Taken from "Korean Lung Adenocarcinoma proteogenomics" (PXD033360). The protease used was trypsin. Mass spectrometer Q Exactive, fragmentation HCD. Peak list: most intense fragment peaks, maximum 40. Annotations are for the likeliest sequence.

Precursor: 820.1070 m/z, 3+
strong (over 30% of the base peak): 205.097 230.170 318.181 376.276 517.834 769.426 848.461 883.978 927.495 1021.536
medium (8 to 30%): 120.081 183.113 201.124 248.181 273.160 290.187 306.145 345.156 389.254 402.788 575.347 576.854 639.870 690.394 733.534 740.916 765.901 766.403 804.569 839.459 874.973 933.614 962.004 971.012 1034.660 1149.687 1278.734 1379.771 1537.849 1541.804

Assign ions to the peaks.
120.081 Imm-F | 183.113 VT-H2O internal | 201.124 VT internal | 205.097 b2 | 230.170 intact tag | 290.187 a3 | 318.181 b3 | 376.276 y1 | 402.788 y3^2+ | 517.834 y5^2+ | 575.347 y6^2+ | 639.870 y7^2+ | 690.394 y8^2+ | 733.534 y2 | 740.916 y9^2+ | 769.426 y10^2+ | 804.569 y3 | 839.459 y12-H2O^2+ | 848.461 y12^2+ | 874.973 y13-H2O^2+ | 883.978 y13^2+ | 927.495 y14^2+ | 933.614 y4 | 962.004 y15-H2O^2+ | 971.012 y15^2+ | 1021.536 y16^2+ | 1034.660 y5 | 1149.687 y6 | 1278.734 y7 | 1379.771 y8 | 1537.849 y10

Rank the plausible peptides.
FGIVTSSAGTGTTEDTEAK[TMT6plex]K[TMT6plex]
Match probability: 0.99